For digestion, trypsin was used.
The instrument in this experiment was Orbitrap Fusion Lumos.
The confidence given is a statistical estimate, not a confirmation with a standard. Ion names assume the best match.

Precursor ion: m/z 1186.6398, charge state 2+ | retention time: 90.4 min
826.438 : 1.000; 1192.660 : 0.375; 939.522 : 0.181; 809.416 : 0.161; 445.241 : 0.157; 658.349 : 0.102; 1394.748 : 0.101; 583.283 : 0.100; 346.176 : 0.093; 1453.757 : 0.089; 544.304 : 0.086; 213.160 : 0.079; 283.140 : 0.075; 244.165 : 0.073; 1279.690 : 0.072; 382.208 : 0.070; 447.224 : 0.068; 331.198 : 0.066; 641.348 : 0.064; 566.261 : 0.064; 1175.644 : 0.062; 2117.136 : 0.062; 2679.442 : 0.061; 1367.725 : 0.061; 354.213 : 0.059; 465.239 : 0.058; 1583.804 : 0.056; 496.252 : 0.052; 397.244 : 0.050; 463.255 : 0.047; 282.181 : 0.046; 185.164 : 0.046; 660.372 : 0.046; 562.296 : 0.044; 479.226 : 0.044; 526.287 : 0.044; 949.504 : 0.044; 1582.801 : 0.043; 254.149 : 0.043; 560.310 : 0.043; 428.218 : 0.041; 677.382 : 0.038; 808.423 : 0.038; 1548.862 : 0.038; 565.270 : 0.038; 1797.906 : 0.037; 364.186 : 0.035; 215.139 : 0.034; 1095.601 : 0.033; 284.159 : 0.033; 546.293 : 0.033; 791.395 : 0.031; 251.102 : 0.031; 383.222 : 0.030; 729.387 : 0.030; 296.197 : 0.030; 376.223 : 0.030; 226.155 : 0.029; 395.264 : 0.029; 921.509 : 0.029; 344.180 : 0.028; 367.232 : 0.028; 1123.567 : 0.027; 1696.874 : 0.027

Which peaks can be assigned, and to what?
244.165 is y2 +PK, 331.198 is y3 +S, 445.241 is y4 +N, 544.304 is y5 +V, 658.349 is y6 +N, 729.387 is y7 +A, 826.438 is y8 +P, 939.522 is y9 +I, 1095.601 is y11 +GV, 1192.660 is y12 +P, 1279.690 is y13 +S, 1453.757 is y15 +SS, 1582.801 is y16 +E, 213.160 is b2 +VL, 376.223 is b3 +Y, 463.255 is b4 +S, 677.382 is b6 +LT, 226.155 is y2-H2O, 428.218 is y4-NH3, 808.423 is y8-H2O, 809.416 is y8-NH3, 921.509 is y9-H2O, 1175.644 is y12-NH3, 185.164 is a2, 215.139 is internal LT, 251.102 is internal YS, 254.149 is internal PGV, 282.181 is internal IPA, 283.140 is internal PAN, 344.180 is internal TLE, 346.176 is internal LYS-H2O, 364.186 is internal LYS, 367.232 is internal PGVI, 382.208 is internal PANV, 496.252 is internal PANVN, 583.283 is internal PANVNS, 1583.804 is y16 13C

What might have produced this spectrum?
* VLYSLTLESSSPGVIPANVNSPK: 99%

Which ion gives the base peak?
The m/z 826.438 peak is y8, meaning the last 8 residues (PANVNSPK), charge 1+.

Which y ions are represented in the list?
y2, y3, y4, y5, y6, y7, y8, y9, y11, y12, y13, y15 and y16.

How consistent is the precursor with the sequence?
Error in ppm: +0.7 (calculated m/z 1186.6390).